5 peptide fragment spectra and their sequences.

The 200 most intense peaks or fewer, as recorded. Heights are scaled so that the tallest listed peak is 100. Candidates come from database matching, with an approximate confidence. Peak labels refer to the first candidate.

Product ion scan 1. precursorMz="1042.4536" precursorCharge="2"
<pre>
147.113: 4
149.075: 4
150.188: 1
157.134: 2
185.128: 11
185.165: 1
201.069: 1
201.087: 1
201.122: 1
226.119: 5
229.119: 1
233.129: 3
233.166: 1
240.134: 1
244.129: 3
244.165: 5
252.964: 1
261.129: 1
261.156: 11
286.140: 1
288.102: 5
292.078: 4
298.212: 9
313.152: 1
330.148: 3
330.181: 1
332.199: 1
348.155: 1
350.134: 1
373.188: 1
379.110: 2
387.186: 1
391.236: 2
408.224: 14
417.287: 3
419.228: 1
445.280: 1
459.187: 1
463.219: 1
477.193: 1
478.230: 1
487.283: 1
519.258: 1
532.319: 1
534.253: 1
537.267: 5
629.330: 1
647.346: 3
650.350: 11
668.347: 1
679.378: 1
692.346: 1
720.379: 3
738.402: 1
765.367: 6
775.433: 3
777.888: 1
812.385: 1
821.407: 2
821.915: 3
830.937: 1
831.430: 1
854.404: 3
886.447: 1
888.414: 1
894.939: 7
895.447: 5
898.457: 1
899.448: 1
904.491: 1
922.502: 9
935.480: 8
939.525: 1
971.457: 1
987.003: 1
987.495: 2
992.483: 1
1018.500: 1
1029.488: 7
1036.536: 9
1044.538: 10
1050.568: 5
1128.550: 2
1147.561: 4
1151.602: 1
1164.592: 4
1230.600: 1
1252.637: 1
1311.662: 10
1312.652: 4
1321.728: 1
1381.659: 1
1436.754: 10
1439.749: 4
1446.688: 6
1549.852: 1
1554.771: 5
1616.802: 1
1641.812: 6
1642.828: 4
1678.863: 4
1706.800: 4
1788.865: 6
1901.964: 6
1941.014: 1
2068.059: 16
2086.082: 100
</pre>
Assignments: 147.113 -> y1+, 244.165 -> y2+, 391.236 -> y3+, 898.457 -> y7+, 1029.488 -> y8+, 1128.550 -> y9+, 292.078 -> b2+, 379.110 -> b3+
Call: MC[Carbamidomethyl]SPYSETVMC[Carbamidomethyl]SLFFPK [90%]
Error: +0.2 ppm
Order not fixed by the main ion series: M1-C2, P4-T8, C11-F14

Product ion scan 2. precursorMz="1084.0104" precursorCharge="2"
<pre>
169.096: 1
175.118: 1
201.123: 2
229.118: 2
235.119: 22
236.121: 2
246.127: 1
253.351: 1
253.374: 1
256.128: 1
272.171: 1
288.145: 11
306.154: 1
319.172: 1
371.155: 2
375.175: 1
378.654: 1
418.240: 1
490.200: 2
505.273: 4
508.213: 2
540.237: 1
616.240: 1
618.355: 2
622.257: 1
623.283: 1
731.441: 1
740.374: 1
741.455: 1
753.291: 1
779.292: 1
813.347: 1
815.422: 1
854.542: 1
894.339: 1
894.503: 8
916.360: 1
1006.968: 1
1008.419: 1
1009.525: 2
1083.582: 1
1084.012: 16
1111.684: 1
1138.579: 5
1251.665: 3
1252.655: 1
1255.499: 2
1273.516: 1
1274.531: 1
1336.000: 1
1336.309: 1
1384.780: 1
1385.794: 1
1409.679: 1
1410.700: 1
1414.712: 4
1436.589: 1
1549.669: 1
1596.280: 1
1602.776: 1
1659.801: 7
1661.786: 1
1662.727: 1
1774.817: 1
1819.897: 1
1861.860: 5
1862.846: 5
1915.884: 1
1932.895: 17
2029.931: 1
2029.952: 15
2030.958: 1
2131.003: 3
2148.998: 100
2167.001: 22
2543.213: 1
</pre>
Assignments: 175.118 -> y1+, 319.172 -> y3+, 418.240 -> y4+, 505.273 -> y5+, 618.355 -> y6+, 731.441 -> y7+, 894.503 -> y8+, 1009.525 -> y9+, 1138.579 -> y10+, 1251.665 -> y11+, 1414.712 -> y12+, 1602.776 -> y14+, 1659.801 -> y15+, 1774.817 -> y16+, 1861.860 -> y17+, 1932.895 -> y18+, 2029.952 -> y19+, 235.119 -> b2+, 306.154 -> b3+, 508.213 -> b5+, 622.257 -> b7+, 753.291 -> b8+, 916.360 -> b9+, 1273.516 -> b12+, 1436.589 -> b13+, 1549.669 -> b14+, 1662.727 -> b15+, 1915.884 -> y18-NH3+, 1006.968 -> y19-NH3++, 288.145 -> b3-H2O+, 375.175 -> b4-H2O+, 490.200 -> b5-H2O+, 1255.499 -> b12-H2O+, 1084.012 -> precursor++, 2167.001 -> precursor+, 169.096 -> PA internal, 201.123 -> IS internal, 256.128 -> PAS internal, 371.155 -> PASD internal, 236.121 -> b2+ 13C, 2030.958 -> y19+ 13C
Call: HPASDGGMYIEDYIISVGSR [99%]
Error: +0.5 ppm
Order not fixed by the main ion series: G18-S19

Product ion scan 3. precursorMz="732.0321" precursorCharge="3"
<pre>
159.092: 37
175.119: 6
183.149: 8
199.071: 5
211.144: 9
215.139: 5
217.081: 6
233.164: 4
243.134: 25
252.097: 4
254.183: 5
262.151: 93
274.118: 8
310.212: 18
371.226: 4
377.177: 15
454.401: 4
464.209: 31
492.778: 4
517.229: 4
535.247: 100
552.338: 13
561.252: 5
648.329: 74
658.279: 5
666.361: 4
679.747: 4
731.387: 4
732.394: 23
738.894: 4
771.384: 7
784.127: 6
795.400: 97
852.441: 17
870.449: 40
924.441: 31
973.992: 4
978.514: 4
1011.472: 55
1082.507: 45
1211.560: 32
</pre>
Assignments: 175.119 -> y1+, 262.151 -> y2+, 377.177 -> y3+, 464.209 -> y4+, 535.247 -> y5+, 648.329 -> y6+, 795.400 -> y7+, 924.441 -> y8+, 1011.472 -> y9+, 1082.507 -> y10+, 1211.560 -> y11+, 274.118 -> b2+, 561.252 -> b4+, 771.384 -> b6+, 870.449 -> b7+, 517.229 -> y5-H2O+, 852.441 -> b7-H2O+, 183.149 -> PL-CO internal, 199.071 -> SE-H2O internal, 211.144 -> PL internal, 215.139 -> LE-CO internal, 217.081 -> SE internal, 243.134 -> LE internal, 310.212 -> PLV internal, 552.338 -> PLVLE internal, 159.092 -> imm(W)
Call: WSWTPLVLEASEFLASDSR [99%]
Error: +0.1 ppm
Order not fixed by the main ion series: W1-S2, W3-T4, P5-L6

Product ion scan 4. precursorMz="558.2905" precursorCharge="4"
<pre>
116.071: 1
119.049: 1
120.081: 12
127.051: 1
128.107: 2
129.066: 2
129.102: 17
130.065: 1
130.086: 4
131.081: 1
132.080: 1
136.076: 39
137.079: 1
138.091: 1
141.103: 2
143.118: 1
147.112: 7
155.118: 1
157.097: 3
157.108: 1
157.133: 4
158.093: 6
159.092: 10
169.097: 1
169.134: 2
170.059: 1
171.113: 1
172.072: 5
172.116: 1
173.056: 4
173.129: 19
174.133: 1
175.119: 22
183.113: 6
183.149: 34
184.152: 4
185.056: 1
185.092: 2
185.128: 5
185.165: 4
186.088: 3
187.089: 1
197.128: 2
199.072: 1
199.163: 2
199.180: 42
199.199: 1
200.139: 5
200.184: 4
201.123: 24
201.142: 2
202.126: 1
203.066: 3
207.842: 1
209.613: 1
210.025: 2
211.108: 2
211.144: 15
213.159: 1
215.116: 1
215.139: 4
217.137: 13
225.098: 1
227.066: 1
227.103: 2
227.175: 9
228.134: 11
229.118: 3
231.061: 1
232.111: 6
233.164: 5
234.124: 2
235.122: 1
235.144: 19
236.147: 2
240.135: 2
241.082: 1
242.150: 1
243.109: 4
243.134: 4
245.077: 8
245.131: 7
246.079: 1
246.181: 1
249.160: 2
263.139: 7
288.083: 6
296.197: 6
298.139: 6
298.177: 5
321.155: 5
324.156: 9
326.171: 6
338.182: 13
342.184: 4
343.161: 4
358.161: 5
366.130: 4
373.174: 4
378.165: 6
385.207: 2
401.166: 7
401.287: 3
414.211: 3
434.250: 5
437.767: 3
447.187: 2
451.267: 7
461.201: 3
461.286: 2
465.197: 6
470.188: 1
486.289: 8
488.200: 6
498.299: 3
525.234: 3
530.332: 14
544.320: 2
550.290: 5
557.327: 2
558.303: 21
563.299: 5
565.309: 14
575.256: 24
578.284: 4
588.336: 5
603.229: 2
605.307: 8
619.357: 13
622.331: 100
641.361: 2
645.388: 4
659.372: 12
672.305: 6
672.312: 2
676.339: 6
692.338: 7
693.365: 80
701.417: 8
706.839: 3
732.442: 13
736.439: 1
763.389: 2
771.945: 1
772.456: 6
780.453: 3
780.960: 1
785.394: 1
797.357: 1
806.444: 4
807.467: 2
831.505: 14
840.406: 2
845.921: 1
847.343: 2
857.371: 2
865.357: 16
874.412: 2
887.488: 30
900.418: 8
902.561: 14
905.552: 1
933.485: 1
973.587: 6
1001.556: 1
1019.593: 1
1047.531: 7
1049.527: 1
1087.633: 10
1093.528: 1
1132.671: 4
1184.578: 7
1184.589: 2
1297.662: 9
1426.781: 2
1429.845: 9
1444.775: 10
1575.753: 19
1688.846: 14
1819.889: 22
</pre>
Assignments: 147.112 -> y1+, 434.250 -> y3+, 563.299 -> y4+, 692.338 -> y5+, 1047.531 -> y8+, 1184.578 -> y9+, 706.839 -> y11++, 1575.753 -> y12+, 1688.846 -> y13+, 1819.889 -> y14+, 201.123 -> b2+, 298.177 -> b3+, 933.485 -> b8+, 1297.662 -> b11+, 129.102 -> y1-H2O+, 130.086 -> y1-NH3+, 183.113 -> b2-H2O+, 173.129 -> a2+, 136.076 -> imm(Y), 137.079 -> imm(Y) 13C, 174.133 -> a2+ 13C, 202.126 -> b2+ 13C
Call: ISPIMLYDLHNQLEEMRK [99%]
Error: +1.9 ppm
Order not fixed by the main ion series: I1-S2, Q12-L13, M16-R17

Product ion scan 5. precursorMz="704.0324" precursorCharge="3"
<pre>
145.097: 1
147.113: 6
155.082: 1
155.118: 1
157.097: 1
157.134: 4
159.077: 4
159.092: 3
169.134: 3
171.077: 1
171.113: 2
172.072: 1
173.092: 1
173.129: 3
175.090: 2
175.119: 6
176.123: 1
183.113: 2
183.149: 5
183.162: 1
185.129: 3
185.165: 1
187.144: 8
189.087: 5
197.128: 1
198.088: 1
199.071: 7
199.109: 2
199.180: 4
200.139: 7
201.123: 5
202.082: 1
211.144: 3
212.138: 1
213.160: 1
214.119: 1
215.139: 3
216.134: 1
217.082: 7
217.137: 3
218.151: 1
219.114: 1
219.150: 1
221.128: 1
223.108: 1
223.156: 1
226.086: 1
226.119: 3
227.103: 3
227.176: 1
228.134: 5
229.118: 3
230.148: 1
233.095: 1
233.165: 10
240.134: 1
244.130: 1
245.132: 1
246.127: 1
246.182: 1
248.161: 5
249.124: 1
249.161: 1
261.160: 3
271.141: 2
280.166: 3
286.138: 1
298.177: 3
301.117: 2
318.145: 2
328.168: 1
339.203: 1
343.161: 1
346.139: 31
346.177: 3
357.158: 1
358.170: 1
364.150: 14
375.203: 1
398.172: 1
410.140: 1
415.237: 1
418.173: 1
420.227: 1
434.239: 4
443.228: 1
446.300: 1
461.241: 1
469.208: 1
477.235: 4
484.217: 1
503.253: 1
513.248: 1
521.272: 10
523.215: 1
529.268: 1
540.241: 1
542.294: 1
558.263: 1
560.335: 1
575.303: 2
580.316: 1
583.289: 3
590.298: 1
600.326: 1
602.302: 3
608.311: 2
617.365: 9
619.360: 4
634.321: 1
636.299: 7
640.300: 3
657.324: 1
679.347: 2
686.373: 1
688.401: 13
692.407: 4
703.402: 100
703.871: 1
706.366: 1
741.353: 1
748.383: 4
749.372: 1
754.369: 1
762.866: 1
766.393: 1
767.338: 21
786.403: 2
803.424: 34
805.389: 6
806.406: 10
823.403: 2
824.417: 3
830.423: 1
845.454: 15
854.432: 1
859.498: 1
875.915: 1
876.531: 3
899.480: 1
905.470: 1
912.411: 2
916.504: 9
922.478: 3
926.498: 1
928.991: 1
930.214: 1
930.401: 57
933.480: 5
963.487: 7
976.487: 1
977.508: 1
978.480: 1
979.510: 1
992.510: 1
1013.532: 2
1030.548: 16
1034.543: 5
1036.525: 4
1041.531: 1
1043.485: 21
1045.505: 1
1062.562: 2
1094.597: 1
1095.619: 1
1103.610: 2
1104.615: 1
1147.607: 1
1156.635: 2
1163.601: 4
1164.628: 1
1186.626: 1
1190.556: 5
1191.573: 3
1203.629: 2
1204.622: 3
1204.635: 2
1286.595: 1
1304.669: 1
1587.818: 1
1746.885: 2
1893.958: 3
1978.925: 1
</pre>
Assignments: 147.113 -> y1+, 246.182 -> y2+, 446.300 -> y4+, 560.335 -> y5+, 617.365 -> y6+, 688.401 -> y7+, 803.424 -> y8+, 916.504 -> y9+, 1030.548 -> y10+, 1186.626 -> y12+, 159.077 -> b2+, 215.139 -> y4-NH3++, 600.326 -> y6-NH3+, 786.403 -> y8-NH3+, 899.480 -> y9-NH3+, 1013.532 -> y10-NH3+, 228.134 -> a3+, 226.119 -> SGV-H2O internal, 244.130 -> SGV internal, 271.141 -> GVN internal, 280.166 -> PLS-H2O internal, 298.177 -> PLS internal, 343.161 -> NID internal, 358.170 -> SGVN internal, 398.172 -> SYF internal, 461.241 -> PLSY internal, 469.208 -> SYFA internal, 608.311 -> PLSYF internal, 679.347 -> PLSYFA internal
Call: SAPLSYFASGVNIDAGNSLVK [90%]
Error: +0.5 ppm
Order not fixed by the main ion series: S1-A2, P3-S9, G10-V11, S18-L19

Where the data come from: The sample was taken from Nematostella vectensis. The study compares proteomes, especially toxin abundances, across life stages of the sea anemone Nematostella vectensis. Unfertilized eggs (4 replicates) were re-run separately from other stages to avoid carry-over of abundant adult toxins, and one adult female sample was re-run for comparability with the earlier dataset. Protease: trypsin. The spectra were recorded on Q Exactive. Fragments with a clear isotope pattern were recalculated as singly charged ions.